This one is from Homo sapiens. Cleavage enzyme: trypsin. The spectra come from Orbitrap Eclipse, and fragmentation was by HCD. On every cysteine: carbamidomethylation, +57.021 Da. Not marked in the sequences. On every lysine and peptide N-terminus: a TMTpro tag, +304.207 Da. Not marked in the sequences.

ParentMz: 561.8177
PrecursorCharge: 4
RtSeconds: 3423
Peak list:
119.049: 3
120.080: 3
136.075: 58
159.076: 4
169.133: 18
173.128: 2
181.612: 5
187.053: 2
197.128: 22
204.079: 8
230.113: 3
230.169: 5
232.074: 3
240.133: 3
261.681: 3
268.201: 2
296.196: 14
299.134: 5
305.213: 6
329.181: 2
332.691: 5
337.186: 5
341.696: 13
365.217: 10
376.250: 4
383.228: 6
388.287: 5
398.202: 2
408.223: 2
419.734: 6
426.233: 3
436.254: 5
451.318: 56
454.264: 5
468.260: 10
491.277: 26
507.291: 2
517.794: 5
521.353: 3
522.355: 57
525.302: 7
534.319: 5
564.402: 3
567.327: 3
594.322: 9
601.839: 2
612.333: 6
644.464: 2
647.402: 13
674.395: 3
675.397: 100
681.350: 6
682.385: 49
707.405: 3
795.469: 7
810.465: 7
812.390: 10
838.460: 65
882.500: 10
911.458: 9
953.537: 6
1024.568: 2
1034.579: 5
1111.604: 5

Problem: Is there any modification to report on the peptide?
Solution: No, there is none to report.

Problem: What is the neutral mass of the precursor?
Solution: 2243.242 Da = 4 × (m/z − 1.00728).

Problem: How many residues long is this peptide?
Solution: The peptide is 16 residues long.

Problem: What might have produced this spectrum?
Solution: ADALYPVVSAASICAK [almost certain, 99%]

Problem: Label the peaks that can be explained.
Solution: 675.397 -> b4, 838.460 -> b5, 136.075 -> Y immonium, 522.355 -> y2, 451.318 -> y1, 682.385 -> y3, 491.277 -> b2, 197.128 -> int. PV, 169.133 -> int. PV-CO, 296.196 -> int. PVV, 341.696 -> y3^2, 647.402 -> a4, 882.500 -> y5, 204.079 -> int. CA-CO, 810.465 -> a5, 525.302 -> int. PVVSAA, 795.469 -> y4, 383.228 -> int. PVVS, 953.537 -> y6, 305.213 -> whole tag, 454.264 -> int. PVVSA, 1111.604 -> y8, 1034.579 -> b7, 534.319 -> a3, 376.250 -> b1, 159.076 -> int. SA, 232.074 -> int. CA, 230.113 -> int. SAA, 261.681 -> y2^2, 329.181 -> int. VSAA, 1024.568 -> y7

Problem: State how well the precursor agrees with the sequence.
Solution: From the calculated m/z, 561.8193, an error of -2.8 ppm follows.

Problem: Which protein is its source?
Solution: Ribonuclease H2 subunit A (RNASEH2A, O75792), residues 168 to 183.

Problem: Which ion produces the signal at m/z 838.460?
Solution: The m/z 838.460 peak is b5, meaning the first 5 residues (ADALY), charge 1+.